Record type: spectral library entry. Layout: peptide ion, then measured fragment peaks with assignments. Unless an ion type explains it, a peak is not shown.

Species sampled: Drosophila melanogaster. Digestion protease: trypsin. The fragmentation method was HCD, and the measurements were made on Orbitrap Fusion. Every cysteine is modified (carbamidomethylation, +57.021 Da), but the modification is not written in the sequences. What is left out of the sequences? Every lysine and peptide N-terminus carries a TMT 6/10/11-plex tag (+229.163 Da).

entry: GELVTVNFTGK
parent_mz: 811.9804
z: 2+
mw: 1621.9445
120.081 (109)[F immonium] 201.123 (35)[int VT] 214.119 (36)[int VN] 230.170 (999)[cleaved tag] 262.118 (42)[int NF] 287.191 (131)[b1] 376.275 (250)[y1] 388.238 (234)[a2]
416.234 (810)[b2] 433.297 (393)[y2] 501.324 (266)[a3] 529.318 (935)[b3] 534.345 (311)[y3] 600.390 (209)[a4] 628.386 (706)[b4] 681.412 (308)[y4]
701.439 (56)[a5] 711.424 (277)[b5-H2O] 729.434 (621)[b5] 778.429 (53)[y5-NH3] 795.455 (590)[y5] 800.509 (115)[a6] 802.973 (86)[precursor-H2O²⁺] 828.502 (333)[b6]
894.524 (238)[y6] 914.553 (64)[a7] 942.547 (360)[b7] 995.572 (473)[y7] 1061.621 (50)[a8] 1089.619 (164)[b8] 1094.640 (145)[y8] 1172.647 (42)[b9-H2O]
1190.668 (64)[b9] 1207.726 (81)[y9] 1247.686 (69)[b10]
$$$$
Certainty: very high, 99%

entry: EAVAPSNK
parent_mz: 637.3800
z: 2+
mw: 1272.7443
171.112 (14)[int AV] 185.092 (16)[int PS] 230.170 (799)[cleaved tag] 299.135 (19)[int PSN] 331.217 (224)[a1] 337.706 (28)[y4²⁺] 359.212 (468)[b1] 376.275 (196)[y1]
402.254 (168)[a2] 430.249 (665)[b2] 473.292 (30)[y2-NH3] 490.318 (115)[y2] 501.323 (175)[a3] 529.318 (689)[b3] 572.359 (60)[a4] 577.350 (101)[y3]
600.355 (661)[b4] 628.372 (47)[precursor-H2O²⁺] 628.866 (41)[precursor-NH3²⁺] 656.392 (44)[y4-H2O] 657.374 (33)[y4-NH3] 674.402 (999)[y4] 697.406 (21)[b5] 727.430 (20)[y5-H2O]
728.414 (17)[y5-NH3] 745.440 (482)[y5] 784.439 (40)[b6] 844.508 (145)[y6] 898.478 (48)[b7] 915.547 (175)[y7]
$$$$
Certainty: very high, 99%

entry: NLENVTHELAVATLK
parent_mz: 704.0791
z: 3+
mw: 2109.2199
110.071 (719)[H immonium] 230.170 (999)[cleaved tag] 376.276 (242)[y1] 510.276 (119)[b7-H2O²⁺] 519.283 (169)[b7²⁺] 583.803 (229)[b8²⁺] 586.341 (99)[b3] 590.408 (119)[y3]
661.443 (72)[y4] 700.383 (155)[b4] 799.448 (134)[b5] 882.484 (104)[b6-H2O] 900.499 (198)[b6]
$$$$
Certainty: very high, 98%

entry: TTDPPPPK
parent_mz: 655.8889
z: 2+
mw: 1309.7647
230.170 (439)[cleaved tag] 376.275 (307)[y1] 473.328 (274)[y2] 547.291 (999)[b3] 570.380 (657)[y3] 644.342 (82)[b4] 667.434 (374)[y4] 764.484 (369)[y5]
$$$$
Certainty: very high, 99%

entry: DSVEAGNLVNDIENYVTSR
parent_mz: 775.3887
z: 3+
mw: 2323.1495
136.076 (136)[Y immonium] 158.092 (40)[y1-NH3] 172.071 (76)[int GN] 175.119 (208)[y1] 201.123 (82)[int VT] 230.077 (90)[int ND] 230.170 (233)[cleaved tag] 243.108 (52)[int AGN]
245.123 (36)[y2-NH3] 262.151 (106)[y2] 329.146 (39)[int VND] 343.161 (56)[int NDI] 357.177 (66)[int IEN] 363.198 (115)[y3] 407.158 (59)[int ENY] 432.229 (86)[b2]
462.267 (72)[y4] 472.202 (39)[int NDIE] 503.302 (82)[a3] 531.297 (259)[b3] 625.330 (95)[y5] 660.340 (605)[b4] 722.344 (40)[y6-NH3] 731.375 (279)[b5]
739.375 (160)[y6] 788.399 (435)[b6] 851.386 (39)[y7-NH3] 868.414 (263)[y7] 874.446 (157)[a7] 902.441 (999)[b7] 981.500 (259)[y8] 987.532 (76)[a8]
1015.524 (289)[b8] 1096.521 (147)[y9] 1192.556 (50)[y10-H2O] 1193.544 (100)[y10-NH3] 1210.567 (510)[y10] 1309.637 (148)[y11]
$$$$
Certainty: very high, 99%